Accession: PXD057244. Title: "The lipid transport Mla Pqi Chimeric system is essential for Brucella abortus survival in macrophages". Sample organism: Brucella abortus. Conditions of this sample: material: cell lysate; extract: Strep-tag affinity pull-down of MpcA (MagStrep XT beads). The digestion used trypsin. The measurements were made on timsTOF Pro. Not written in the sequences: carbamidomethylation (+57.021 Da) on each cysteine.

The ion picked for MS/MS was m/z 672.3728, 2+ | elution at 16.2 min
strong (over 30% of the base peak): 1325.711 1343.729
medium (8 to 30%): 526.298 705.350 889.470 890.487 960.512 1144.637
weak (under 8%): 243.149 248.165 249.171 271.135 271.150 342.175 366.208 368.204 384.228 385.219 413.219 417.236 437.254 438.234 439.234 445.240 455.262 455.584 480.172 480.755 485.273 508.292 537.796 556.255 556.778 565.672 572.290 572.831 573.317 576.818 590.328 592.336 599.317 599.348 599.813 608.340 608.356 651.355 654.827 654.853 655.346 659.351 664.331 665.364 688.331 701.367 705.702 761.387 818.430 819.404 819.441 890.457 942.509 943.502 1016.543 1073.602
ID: QAAIAAIN(deam)RGETK, 99%
Modified residues: deamidation on N8
Monoisotopic mass: 1342.7205 Da
Precursor mass error: +7.9 ppm
Intensity explained: 58%
Backbone bonds with an ion: 10 of 12
Observed mass: 1342.731 Da
Order not shown by the fragments: R9-E11
Fragment matches: [(243.149, "a3"), (248.165, "y2"), (271.135, "b3"), (366.208, "b4-H2O"), (384.228, "b4"), (385.219, "internal IN(deam)R"), (437.254, "b5-H2O"), (438.234, "b5-NH3"), (445.240, "y8^2"), (455.262, "b5"), (480.755, "y9^2"), (508.292, "b6-H2O"), (526.298, "b6"), (572.831, "y11^2"), (590.328, "y5"), (599.317, "b12^2"), (608.340, "y12^2"), (688.331, "y6-NH3"), (705.350, "y6"), (818.430, "y7"), (889.470, "y8"), (942.509, "y9-H2O"), (943.502, "y9-NH3"), (960.512, "y9"), (1073.602, "y10"), (1144.637, "y11"), (1343.729, "p")]